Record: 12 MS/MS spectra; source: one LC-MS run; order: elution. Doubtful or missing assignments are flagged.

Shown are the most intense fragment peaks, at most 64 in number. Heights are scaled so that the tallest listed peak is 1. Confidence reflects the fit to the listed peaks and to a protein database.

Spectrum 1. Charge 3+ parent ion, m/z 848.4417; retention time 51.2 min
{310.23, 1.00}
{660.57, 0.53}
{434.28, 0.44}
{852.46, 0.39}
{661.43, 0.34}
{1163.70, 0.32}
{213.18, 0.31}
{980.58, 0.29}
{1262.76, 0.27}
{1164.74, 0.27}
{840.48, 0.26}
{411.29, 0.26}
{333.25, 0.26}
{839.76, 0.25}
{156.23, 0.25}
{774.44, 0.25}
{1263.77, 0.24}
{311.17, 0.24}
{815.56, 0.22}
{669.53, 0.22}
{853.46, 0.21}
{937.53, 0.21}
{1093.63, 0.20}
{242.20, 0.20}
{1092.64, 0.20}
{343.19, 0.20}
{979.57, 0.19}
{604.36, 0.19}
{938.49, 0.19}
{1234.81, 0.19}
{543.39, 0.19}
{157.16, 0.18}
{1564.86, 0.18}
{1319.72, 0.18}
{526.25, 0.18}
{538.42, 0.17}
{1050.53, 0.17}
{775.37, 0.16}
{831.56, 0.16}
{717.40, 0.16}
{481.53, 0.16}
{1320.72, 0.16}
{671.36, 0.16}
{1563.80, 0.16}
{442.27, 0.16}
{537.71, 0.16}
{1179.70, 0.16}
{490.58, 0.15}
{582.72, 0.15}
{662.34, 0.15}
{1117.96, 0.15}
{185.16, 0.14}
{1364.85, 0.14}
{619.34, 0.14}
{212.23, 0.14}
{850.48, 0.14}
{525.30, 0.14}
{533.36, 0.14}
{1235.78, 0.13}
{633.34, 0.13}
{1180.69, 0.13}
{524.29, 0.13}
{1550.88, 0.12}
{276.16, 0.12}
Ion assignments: 156.23 y1 | 213.18 y2 | 310.23 y3 | 411.29 y4 | 852.46 y8 | 980.58 y9 | 1093.63 y10 | 1364.85 y13 | 185.16 b2 | 524.29 b5 | 774.44 b7 | 937.53 b8 | 1050.53 b9 | 1179.70 b10 | 669.53 b12²⁺ | 1563.80 b14 | 1117.96 b20²⁺ | 1319.72 b12-H2O | 660.57 b12-H2O²⁺ | 633.34 a6 | 853.46 y8 M+1 | 1180.69 b10 M+1 | 1320.72 b12-H2O M+1 | 1564.86 b14 M+1
Interpretation: ALSDHHIYLEGTLLKPNMVTPGH, probability 0.99
Molecular formula: C114H179N31O33S
Bonds covered: 14 of 22
Stretches of unproven order: A1-L2, S3-H5, H6-I7, G11-T12, P16-V19

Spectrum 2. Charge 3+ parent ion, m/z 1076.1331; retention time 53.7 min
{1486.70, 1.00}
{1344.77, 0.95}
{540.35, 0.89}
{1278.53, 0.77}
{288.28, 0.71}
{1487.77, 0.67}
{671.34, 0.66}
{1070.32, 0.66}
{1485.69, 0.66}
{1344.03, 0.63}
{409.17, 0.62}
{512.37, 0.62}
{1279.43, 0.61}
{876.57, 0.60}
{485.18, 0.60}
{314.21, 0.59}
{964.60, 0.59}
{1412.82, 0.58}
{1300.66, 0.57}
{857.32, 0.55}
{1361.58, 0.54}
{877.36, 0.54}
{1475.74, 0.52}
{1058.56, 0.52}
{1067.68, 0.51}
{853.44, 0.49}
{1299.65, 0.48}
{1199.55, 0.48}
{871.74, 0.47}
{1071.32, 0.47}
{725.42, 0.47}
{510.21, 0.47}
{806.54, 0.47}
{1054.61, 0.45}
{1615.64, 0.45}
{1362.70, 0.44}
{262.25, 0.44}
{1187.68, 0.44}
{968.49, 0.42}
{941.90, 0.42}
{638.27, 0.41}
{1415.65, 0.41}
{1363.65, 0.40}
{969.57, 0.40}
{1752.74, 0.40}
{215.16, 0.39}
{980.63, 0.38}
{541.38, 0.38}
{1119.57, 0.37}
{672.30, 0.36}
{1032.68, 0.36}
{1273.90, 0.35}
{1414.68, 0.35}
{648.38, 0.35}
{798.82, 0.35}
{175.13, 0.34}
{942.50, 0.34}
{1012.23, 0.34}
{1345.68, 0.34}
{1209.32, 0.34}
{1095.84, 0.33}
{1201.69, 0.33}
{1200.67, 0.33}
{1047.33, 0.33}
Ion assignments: 262.25 y2 | 409.17 y3 | 510.21 y4 | 638.27 y6 | 725.42 y7 | 853.44 y8 | 968.49 y9 | 1299.65 y12 | 1414.68 y13 | 1485.69 y14 | 876.57 y16²⁺ | 1054.61 y19²⁺ | 1278.53 y22²⁺ | 1344.03 y23²⁺ | 1412.82 y24²⁺ | 942.50 y24³⁺ | 1032.68 y27³⁺ | 540.35 b5 | 671.34 b6 | 857.32 b7 | 1119.57 b9 | 1475.74 b12 | 871.74 b14²⁺ | 964.60 b16²⁺ | 1187.68 b20²⁺ | 1070.32 p-H2O³⁺ | 541.38 b5 M+1 | 672.30 b6 M+1
Interpretation: MTVAHMWFDNQ[+0.9840]IHEADTTEDQSGATFDK, probability 0.50; else MTVAHMWFDN[+0.9840]QIHEADTTEDQSGATFDK, probability 0.35
Too few site-determining ions to place the modification firmly.

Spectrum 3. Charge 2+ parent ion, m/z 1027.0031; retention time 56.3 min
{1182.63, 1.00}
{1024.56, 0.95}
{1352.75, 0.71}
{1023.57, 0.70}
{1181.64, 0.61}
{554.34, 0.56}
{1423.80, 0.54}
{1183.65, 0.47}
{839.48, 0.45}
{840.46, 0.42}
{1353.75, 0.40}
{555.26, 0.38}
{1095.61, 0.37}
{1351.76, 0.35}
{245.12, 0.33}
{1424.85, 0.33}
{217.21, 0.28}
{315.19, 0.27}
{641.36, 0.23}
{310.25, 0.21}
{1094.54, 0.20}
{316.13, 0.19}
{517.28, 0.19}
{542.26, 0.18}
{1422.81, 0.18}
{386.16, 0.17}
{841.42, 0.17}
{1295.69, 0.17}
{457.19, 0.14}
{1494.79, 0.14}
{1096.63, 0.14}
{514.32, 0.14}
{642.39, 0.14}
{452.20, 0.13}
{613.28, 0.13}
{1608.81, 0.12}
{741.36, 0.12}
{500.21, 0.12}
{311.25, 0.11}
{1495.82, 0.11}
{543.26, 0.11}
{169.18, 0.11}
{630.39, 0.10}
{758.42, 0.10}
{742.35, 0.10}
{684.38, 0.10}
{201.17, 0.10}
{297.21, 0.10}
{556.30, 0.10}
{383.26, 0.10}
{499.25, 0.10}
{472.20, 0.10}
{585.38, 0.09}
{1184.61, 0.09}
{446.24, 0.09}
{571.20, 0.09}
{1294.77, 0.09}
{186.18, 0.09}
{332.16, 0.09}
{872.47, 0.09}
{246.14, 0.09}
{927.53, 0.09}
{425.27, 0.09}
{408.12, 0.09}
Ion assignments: no assignments
Interpretation: unidentified

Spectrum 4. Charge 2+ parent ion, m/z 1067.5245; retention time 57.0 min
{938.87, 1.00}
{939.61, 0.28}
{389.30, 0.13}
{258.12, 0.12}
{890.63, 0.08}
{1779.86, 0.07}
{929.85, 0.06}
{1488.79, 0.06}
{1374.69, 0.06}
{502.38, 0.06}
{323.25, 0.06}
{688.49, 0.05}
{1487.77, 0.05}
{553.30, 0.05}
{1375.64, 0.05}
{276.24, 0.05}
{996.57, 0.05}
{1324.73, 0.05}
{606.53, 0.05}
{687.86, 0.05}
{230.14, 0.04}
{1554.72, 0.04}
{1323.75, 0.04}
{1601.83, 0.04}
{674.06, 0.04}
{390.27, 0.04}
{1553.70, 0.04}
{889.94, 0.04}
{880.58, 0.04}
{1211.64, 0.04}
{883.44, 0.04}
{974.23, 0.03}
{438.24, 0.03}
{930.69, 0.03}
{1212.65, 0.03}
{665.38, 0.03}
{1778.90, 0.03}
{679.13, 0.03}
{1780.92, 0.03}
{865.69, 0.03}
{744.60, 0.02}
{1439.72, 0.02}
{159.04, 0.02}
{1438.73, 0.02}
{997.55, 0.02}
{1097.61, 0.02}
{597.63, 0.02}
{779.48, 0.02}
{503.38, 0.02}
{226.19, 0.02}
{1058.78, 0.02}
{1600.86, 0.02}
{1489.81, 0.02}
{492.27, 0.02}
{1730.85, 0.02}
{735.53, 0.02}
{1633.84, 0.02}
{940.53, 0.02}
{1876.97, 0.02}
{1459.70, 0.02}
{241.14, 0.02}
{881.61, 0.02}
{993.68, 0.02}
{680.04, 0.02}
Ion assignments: no assignments
Interpretation: unknown

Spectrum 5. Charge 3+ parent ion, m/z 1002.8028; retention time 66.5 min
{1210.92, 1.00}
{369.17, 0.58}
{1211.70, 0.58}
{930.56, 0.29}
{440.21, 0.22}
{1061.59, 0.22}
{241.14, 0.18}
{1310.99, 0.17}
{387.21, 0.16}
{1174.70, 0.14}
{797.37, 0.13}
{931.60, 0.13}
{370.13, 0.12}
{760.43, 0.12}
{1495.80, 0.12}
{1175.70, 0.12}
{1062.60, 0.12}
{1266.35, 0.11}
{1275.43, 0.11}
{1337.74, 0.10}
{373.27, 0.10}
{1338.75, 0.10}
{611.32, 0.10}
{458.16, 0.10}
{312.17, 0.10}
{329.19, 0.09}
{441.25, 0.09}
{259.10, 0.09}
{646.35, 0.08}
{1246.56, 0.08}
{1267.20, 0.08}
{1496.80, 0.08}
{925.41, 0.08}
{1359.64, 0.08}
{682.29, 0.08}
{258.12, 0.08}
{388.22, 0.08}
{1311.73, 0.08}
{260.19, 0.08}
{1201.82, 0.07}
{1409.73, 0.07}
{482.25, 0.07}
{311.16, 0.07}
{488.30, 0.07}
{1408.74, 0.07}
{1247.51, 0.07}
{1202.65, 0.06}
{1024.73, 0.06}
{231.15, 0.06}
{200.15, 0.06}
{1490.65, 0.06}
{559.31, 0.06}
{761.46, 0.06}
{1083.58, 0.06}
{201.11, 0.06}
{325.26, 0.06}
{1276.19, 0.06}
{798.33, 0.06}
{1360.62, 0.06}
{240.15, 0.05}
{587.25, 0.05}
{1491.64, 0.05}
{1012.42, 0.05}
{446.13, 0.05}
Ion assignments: 373.27 y3 | 488.30 y4 | 646.35 y6 | 760.43 y7 | 930.56 y9 | 1061.59 y10 | 1174.70 y11 | 1337.74 y12 | 1408.74 y13 | 1495.80 y14 | 1210.92 y23²⁺ | 1275.43 y24²⁺ | 1310.99 y25²⁺ | 259.10 b2 | 387.21 b3 | 458.16 b4 | 587.25 b5 | 1266.35 y24-H2O²⁺ | 241.14 b2-H2O | 369.17 b3-H2O | 440.21 b4-H2O | 231.15 a2 | 441.25 b4-H2O M+1 | 761.46 y7 M+1 | 931.60 y9 M+1 | 1062.60 y10 M+1 | 1175.70 y11 M+1 | 1338.75 y12 M+1 | 1496.80 y14 M+1
Interpretation: EEQAEPDGTEEAD[-18.0106]KSAYLMGLNSADLLK, probability 0.30; else EEQAEPD[-18.0106]GTEEADKSAYLMGLNSADLLK, probability 0.30; else EEQAEPDGT[-18.0106]EEADKSAYLMGLNSADLLK, probability 0.10; else EEQAEPDGTE[-18.0106]EADKSAYLMGLNSADLLK, probability 0.10
Too few site-determining ions to place the modification firmly.

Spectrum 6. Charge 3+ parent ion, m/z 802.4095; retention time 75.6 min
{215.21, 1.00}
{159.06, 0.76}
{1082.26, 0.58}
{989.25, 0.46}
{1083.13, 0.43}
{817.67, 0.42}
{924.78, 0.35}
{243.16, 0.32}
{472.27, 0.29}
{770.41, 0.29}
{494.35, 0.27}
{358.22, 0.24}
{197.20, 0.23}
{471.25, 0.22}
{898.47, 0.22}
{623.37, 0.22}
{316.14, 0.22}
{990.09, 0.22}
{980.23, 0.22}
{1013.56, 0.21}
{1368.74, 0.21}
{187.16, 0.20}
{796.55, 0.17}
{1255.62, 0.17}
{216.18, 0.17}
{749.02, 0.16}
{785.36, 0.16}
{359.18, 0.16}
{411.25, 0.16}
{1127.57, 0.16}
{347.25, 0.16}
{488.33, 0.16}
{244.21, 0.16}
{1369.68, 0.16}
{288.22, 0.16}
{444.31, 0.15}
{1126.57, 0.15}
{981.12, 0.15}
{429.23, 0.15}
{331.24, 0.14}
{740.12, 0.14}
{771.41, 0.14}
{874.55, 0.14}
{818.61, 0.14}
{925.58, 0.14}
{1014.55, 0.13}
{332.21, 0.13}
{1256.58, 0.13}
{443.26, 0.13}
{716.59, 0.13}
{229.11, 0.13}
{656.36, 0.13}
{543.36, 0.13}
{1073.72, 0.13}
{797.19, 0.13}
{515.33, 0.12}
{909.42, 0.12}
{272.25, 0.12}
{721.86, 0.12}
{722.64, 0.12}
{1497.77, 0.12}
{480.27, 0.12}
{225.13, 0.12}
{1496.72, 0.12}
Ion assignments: 347.25 y3 | 494.35 y4 | 623.37 y5 | 770.41 y6 | 898.47 y7 | 1013.56 y8 | 1126.57 y9 | 1255.62 y10 | 1368.74 y11 | 1496.72 y12 | 749.02 y12²⁺ | 817.67 y13²⁺ | 924.78 y15²⁺ | 989.25 y16²⁺ | 1082.26 y17²⁺ | 721.86 y17³⁺ | 243.16 b2 | 429.23 b3 | 909.42 b7 | 272.25 y2-H2O | 225.13 b2-H2O | 411.25 b3-H2O | 215.21 a2 | 796.55 p-H2O³⁺ | 159.06 Imm-W | 771.41 y6 M+1 | 1014.55 y8 M+1 | 1256.58 y10 M+1 | 1369.68 y11 M+1 | 1497.77 y12 M+1
Interpretation: ELWETLHQLEIDKFEFGE[+14.0157]K, probability 0.75; else ELWETLHQLEIDKFE[+14.0157]FGEK, probability 0.05; else ELWETLHQLEIDKFEFGEK[+14.0157], probability 0.05
Too few site-determining ions to place the modification firmly.

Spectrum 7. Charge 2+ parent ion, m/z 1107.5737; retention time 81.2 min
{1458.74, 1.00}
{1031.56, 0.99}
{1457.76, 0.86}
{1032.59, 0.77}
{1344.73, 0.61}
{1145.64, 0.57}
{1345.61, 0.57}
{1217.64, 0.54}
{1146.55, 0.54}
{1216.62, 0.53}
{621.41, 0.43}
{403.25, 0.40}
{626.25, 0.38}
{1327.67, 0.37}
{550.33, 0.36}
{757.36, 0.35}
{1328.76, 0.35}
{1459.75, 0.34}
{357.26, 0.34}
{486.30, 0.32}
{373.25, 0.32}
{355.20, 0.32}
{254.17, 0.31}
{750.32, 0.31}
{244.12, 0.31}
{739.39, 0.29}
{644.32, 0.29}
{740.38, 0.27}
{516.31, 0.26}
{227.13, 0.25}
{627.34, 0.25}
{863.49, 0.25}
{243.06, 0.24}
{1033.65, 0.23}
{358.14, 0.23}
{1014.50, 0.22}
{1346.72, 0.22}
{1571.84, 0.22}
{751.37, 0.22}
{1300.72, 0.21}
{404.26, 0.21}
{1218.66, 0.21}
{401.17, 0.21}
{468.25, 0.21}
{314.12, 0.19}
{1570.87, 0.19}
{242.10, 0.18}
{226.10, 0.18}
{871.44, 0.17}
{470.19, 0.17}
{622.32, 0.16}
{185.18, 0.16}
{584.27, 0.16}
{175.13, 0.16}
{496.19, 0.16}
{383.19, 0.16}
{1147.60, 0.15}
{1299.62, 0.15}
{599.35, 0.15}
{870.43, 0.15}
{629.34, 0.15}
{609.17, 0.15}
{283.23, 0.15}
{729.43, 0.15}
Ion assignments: no assignments
Interpretation: unknown

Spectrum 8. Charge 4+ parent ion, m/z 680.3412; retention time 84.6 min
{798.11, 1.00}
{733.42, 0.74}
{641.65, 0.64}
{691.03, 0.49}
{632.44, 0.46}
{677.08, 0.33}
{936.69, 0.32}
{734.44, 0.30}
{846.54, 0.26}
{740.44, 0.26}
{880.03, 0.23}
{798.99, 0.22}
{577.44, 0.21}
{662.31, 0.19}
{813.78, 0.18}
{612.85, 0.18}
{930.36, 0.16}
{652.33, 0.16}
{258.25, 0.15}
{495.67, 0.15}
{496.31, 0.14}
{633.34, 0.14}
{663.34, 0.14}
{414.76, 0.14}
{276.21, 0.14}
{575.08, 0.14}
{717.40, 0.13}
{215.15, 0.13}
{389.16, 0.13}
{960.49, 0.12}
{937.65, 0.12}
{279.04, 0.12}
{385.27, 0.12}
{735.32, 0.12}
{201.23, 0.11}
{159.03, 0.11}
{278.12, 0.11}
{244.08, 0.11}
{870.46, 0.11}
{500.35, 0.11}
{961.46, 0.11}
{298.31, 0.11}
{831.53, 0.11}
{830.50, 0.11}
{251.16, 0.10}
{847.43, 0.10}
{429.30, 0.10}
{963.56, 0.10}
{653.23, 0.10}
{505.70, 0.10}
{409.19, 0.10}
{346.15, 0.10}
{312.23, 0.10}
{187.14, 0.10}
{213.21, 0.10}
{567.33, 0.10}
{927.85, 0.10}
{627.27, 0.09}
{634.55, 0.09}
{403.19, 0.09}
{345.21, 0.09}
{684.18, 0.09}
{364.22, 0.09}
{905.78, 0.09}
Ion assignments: 276.21 y2 | 389.16 y3 | 632.44 y5 | 733.42 y6 | 846.54 y7 | 201.23 b2 | 409.19 b4 | 627.27 b6 | 577.44 b10²⁺ | 612.85 b11²⁺ | 641.65 b12²⁺ | 691.03 b13²⁺ | 798.11 b15²⁺ | 936.69 b17²⁺ | 740.44 b7 or b14²⁺ | 159.03 Imm-W | 633.34 y5 M+1 | 734.44 y6 M+1 | 847.43 y7 M+1
Interpretation: AEAHFALIHYAGVVDYN[+0.9840]ITGWLEK, probability 0.55; else AEAHFALIHYAGVVDYNITGWLEK as its M+1 isotope, probability 0.15
The 1 Da shift has two readings: isotope or deamidation.

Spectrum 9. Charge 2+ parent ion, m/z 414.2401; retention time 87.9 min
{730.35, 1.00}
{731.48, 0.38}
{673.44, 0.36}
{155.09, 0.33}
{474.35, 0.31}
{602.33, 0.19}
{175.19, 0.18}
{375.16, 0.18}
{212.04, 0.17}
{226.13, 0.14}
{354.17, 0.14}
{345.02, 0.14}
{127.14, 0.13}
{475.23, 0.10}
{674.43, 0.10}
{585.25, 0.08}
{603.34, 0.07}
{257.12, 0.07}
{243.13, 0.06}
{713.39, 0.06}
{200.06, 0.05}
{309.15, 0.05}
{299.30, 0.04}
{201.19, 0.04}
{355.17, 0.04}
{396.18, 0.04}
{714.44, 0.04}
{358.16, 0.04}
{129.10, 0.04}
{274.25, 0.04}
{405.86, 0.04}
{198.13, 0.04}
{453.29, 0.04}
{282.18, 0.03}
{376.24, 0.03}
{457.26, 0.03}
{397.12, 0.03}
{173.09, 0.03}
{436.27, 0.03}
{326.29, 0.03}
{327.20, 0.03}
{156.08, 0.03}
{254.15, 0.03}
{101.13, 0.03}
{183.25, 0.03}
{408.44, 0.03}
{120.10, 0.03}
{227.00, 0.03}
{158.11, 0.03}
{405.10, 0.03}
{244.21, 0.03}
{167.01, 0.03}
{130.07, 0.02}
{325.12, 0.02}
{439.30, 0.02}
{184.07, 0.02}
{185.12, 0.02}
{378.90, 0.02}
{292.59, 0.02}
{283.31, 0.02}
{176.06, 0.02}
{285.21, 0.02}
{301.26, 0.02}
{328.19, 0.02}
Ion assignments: 175.19 y1 | 274.25 y2 | 375.16 y3 | 474.35 y4 | 602.33 y5 | 673.44 y6 | 730.35 y7 | 155.09 b2 | 226.13 b3 | 354.17 b4 | 453.29 b5 | 158.11 y1-NH3 | 257.12 y2-NH3 | 457.26 y4-NH3 | 713.39 y7-NH3 | 436.27 b5-NH3 | 127.14 a2 | 198.13 a3 | 355.17 b4 M+1 | 376.24 y3 M+1 | 475.23 y4 M+1 | 603.34 y5 M+1 | 674.43 y6 M+1 | 731.48 y7 M+1
Interpretation: PGAQVTVR, probability 0.99
Molecular formula: C35H62N12O11
Bonds covered: 7 of 7
Stretches of unproven order: none

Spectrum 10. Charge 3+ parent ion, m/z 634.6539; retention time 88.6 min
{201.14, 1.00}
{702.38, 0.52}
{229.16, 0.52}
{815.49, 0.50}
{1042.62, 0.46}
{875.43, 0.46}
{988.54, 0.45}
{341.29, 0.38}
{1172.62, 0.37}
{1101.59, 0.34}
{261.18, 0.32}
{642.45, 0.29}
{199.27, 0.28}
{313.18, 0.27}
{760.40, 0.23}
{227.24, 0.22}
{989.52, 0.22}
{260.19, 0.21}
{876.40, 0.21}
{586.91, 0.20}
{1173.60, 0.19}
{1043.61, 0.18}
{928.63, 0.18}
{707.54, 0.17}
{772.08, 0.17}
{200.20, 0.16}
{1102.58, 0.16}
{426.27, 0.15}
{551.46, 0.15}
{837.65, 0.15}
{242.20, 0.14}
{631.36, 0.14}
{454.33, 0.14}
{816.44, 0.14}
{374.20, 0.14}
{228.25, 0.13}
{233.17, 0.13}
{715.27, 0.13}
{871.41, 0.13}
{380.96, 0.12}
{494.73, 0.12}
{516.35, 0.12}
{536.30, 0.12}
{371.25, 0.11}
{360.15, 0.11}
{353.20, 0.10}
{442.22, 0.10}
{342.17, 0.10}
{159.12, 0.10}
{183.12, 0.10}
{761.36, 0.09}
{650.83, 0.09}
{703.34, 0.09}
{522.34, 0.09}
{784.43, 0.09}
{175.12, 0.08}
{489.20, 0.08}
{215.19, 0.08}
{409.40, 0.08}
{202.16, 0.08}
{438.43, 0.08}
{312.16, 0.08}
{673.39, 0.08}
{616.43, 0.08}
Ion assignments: 175.12 y1 | 536.30 y4 | 673.39 y5 | 760.40 y6 | 380.96 y6²⁺ | 875.43 y7 | 438.43 y7²⁺ | 988.54 y8 | 494.73 y8²⁺ | 1101.59 y9 | 551.46 y9²⁺ | 1172.62 y10 | 586.91 y10²⁺ | 650.83 y11²⁺ | 707.54 y12²⁺ | 772.08 y13²⁺ | 837.65 y14²⁺ | 229.16 b2 | 360.15 b3 | 489.20 b4 | 371.25 y3-H2O | 201.14 a2 | 702.38 a6 | 761.36 y6 M+1 | 876.40 y7 M+1 | 989.52 y8 M+1 | 1102.58 y9 M+1 | 1173.60 y10 M+1
Interpretation: DLMELQALIDSHFE[+14.0157]AR, probability 0.45; else DLMELQALIDSHFEAR[+14.0157], probability 0.35
Too few site-determining ions to place the modification firmly.

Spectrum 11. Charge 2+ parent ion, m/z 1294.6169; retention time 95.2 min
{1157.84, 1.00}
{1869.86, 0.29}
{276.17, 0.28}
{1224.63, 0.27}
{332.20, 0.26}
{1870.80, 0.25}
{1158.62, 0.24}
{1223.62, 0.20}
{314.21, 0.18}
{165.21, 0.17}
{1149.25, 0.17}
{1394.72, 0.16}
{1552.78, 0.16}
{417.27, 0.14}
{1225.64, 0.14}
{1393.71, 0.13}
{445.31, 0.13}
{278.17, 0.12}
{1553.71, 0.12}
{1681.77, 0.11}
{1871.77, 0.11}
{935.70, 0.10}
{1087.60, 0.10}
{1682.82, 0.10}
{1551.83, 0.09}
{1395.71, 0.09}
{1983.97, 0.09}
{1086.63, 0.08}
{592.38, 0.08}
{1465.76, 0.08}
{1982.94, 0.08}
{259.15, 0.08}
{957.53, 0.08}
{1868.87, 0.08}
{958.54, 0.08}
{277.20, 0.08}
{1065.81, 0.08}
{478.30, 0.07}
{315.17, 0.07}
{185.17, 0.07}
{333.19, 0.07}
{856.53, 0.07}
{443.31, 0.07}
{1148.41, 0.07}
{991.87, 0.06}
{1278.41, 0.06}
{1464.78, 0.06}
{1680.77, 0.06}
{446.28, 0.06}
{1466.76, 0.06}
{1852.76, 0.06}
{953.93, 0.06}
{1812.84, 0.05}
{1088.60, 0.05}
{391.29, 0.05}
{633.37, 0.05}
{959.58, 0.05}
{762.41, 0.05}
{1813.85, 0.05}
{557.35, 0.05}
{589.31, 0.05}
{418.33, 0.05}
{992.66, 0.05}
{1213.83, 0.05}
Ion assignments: 278.17 y2 | 391.29 y3 | 478.30 y4 | 592.38 y5 | 856.53 y7 | 957.53 y8 | 1086.63 y9 | 1223.62 y10 | 1393.71 y12 | 1464.78 y13 | 1551.83 y14 | 1680.77 y15 | 1868.87 y17 | 276.17 b2 | 259.15 b2-NH3 | 443.31 b4-NH3 | 589.31 b5-H2O | 1224.63 a12
Interpretation: FQPSFIGMESAGIHETTYNSIMK, probability 0.99
Molecular formula: C115H174N28O36S2
Bonds covered: 14 of 22
Stretches of unproven order: F1-Q2, P3-I6, G7-M8, G12-I13, T17-Y18, M22-K23

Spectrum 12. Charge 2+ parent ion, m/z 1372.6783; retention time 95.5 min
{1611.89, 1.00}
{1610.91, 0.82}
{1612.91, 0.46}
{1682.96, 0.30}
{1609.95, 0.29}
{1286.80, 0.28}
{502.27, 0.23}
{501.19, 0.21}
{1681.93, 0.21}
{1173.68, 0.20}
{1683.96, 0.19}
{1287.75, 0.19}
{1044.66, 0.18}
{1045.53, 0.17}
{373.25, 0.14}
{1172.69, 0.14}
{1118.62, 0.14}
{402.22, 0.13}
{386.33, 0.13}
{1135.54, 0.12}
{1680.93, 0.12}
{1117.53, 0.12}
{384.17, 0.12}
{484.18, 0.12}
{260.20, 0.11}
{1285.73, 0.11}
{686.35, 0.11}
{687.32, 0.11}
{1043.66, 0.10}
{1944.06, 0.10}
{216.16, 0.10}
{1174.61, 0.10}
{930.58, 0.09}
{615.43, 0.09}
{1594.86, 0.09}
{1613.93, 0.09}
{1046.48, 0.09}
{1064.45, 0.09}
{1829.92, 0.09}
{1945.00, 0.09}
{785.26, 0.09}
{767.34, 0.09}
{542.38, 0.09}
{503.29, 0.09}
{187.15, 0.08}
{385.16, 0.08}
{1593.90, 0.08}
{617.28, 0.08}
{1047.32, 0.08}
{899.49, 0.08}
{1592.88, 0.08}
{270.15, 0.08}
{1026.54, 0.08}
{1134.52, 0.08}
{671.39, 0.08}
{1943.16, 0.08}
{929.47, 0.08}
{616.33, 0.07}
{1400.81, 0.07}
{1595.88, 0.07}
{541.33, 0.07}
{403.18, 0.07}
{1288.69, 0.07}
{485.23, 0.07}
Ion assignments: 373.25 y3 | 502.27 y4 | 615.43 y5 | 686.35 y6 | 929.47 y8 | 1044.66 y9 | 1173.68 y10 | 1286.80 y11 | 1610.91 y14 | 1681.93 y15 | 1943.16 y18 | 187.15 b2 | 402.22 b4 | 501.19 b5 | 1134.52 b12 | 1026.54 y9-H2O | 1592.88 y14-H2O | 270.15 b3-H2O | 384.17 b4-H2O | 484.18 b5-NH3 | 541.33 b6-NH3 | 785.26 b8-NH3 | 899.49 b10-NH3 | 1117.53 b12-NH3 | 1682.96 b17-H2O | 260.20 y2 or a3 | 503.29 y4 M+1 | 1174.61 y10 M+1 | 1287.75 y11 M+1 | 1593.90 y14-H2O M+1 | 1611.89 y14 M+1 | 1683.96 b17-H2O M+1 | 1944.06 y18 M+1
Interpretation: DATNVGDEGGFAPNILEN[+0.9840]NEALELLK, probability 0.30; else DATNVGDEGGFAPNILENNEALELLK as its M+1 isotope, probability 0.25; else DATNVGDEGGFAPNILENN[+0.9840]EALELLK, probability 0.20; else DATNVGDEGGFAPN[+0.9840]ILENNEALELLK, probability 0.10

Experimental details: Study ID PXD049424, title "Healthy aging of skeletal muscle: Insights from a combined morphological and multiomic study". Derived from Homo sapiens. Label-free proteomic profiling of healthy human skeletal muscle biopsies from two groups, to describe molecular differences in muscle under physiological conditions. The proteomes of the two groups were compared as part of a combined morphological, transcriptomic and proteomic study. Cryosections lysed in SDS buffer with sonication, reduced (TCEP), alkylated (IAA), S-Trap trypsin digestion; nano-LC C18 120 min gradient, DIA acquisition on Orbitrap with iRT standards; MaxQuant library-based LFQ. Recorded for this sample: material: skeletal muscle biopsy; clinical group: healthy (no neuromuscular disorder); extract: whole tissue protein lysate, tryptic digest. The peptides result from digestion with trypsin. Fragmentation was carried out by HCD, with Orbitrap Fusion Lumos as the instrument. Low-resolution MS/MS; allow 0.5 m/z on fragment masses.